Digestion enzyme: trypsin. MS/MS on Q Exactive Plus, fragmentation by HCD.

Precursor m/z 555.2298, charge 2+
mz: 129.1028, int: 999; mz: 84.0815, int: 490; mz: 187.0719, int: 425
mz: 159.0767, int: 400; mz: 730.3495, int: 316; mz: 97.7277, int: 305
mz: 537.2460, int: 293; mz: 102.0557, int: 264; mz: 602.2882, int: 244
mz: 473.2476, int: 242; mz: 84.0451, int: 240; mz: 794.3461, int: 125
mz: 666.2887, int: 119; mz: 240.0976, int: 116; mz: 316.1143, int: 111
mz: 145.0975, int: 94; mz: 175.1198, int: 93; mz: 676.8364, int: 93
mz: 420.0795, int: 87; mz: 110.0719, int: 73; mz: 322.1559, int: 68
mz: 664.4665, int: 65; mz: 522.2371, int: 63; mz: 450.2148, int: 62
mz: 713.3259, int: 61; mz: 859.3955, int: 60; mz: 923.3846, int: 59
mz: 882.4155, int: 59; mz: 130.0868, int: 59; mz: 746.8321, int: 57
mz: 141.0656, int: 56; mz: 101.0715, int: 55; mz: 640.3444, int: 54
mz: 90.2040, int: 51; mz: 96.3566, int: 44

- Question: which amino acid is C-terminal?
  R (arginine).

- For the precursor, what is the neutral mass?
  Take the m/z, subtract 1.00728, multiply what remains by 2, and you get 1108.445 Da.

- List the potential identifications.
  {"DAEQESQM[Oxidation]R": "99%"}

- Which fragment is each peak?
  y1 175.1198
y2 322.1559
y3 450.2148
y4 537.2460
y5 666.2887
y6 794.3461
y7 923.3846
b2 187.0719
b3 316.1143
y4-CH4SO 473.2476
y5-CH4SO 602.2882
y6-CH4SO 730.3495
y7-CH4SO 859.3955
a2 159.0767
immonium E-H2O 84.0451
immonium Q 101.0715
immonium E 102.0557